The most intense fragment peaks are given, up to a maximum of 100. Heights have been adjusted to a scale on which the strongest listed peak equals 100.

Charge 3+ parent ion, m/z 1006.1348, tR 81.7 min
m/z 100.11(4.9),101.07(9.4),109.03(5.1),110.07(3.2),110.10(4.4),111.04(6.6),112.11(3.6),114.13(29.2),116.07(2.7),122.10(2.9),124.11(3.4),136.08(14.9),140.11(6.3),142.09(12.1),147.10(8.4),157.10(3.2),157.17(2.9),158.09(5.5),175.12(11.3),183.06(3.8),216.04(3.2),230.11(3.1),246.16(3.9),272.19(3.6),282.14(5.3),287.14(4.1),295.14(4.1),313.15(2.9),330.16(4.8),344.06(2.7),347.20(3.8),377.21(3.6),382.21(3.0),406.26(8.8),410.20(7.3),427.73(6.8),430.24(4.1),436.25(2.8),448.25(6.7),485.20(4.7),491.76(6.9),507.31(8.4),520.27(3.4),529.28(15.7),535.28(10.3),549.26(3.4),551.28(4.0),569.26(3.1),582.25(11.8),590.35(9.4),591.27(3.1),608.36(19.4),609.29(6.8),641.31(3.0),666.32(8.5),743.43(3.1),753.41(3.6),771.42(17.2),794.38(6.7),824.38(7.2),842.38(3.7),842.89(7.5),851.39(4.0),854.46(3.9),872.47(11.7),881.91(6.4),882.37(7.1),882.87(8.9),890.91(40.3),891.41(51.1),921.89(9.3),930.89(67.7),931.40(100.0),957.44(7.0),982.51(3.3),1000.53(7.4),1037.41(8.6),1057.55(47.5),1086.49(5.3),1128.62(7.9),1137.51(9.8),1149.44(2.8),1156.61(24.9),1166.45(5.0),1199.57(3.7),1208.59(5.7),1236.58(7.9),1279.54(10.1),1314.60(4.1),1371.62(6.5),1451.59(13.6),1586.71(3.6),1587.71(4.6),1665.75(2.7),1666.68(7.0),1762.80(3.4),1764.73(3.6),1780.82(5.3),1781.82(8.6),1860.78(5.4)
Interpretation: (+304.21)-TTTYTQGVPPSQGDLEY(+79.97)QMSTTAR
Confidence: medium
Not ruled out: (+304.21)-TTTYTQGVPPS(+79.97)QGDLEYQMSTTAR, very low
From protein: Junction plakoglobin (JUP, P14923); Location: 58-81
Assignments for the leading candidate: y1 175.12 | y2 246.16 | y3 347.20 | y4 448.25 | y5 535.28 | y6 666.32 | y7 794.38 | y8 1037.41 | y9 1166.45 | y10 1279.54 | y12 1451.59 | y14 1666.68 | y15(2+) 882.37 | y16 1860.78 | y16(2+) 930.89 | b1 406.26 | b2 507.31 | b3 608.36 | b4 771.42 | b5 872.47 | b6 1000.53 | b7 1057.55 | b8 1156.61 | y1-NH3 158.09 | y4-H2O 430.24 | y16-H2O(2+) 921.89 | b3-H2O 590.35 | b4-H2O 753.41 | b5-H2O 854.46 | b6-H2O 982.51 | a4 743.43 | a8 1128.62 | int(GV) 157.10 | int(TQ) 230.11 | int(PPS) 282.14 | int(TQG) 287.14 | int(PSQ-H2O) 295.14 | int(PSQ) 313.15 | int(QGVP) 382.21 | int(PPSQ) 410.20 | int(PSQGD) 485.20 | int(PPSQGD) 582.25 | imm. Q 101.07 | imm. Y 136.08 | imm. Y(ph) 216.04 | y15(2+) M+1 882.87 | y16(2+) M+1 931.40

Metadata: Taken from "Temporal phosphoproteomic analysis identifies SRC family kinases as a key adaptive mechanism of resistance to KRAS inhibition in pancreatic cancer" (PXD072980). Derived from Homo sapiens. Conditions of this sample: strain: Panc 04.03; material: pancreatic cancer cells. The proteins were cleaved with trypsin. Acquired on Orbitrap Exploris 480 with HCD.